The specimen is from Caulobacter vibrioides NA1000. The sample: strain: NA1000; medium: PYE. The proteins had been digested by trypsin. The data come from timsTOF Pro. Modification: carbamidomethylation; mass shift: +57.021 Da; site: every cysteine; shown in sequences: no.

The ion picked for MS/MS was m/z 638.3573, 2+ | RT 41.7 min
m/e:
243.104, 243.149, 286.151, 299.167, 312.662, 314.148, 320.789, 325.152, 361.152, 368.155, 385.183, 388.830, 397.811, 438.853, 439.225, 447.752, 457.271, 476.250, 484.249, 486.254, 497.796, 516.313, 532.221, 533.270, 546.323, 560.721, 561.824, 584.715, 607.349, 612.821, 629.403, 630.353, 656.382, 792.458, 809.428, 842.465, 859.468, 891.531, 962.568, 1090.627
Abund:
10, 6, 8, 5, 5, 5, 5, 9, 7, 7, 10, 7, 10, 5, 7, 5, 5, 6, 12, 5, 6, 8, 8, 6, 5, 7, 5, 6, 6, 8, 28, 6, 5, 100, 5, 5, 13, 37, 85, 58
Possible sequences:
1. NAGAAVYLVLER	firm
Mods: none
Monoisotopic mass: 1274.6983 Da
Precursor error: +1.4 ppm
Explained intensity: 68%
Taxon: Caulobacter vibrioides
Neutral mass: 1274.700 Da
Order not fixed by the main ion series: N1-A2, G3-A4, L10-R12
Labelled peaks:
ion	m/z
y2-H2O	286.151
b4	314.148
b5-NH3	368.155
b5	385.183
b6	484.249
y4	516.313
y5	629.403
y6	792.458
b9	859.468
y7	891.531
y8	962.568
y10	1090.627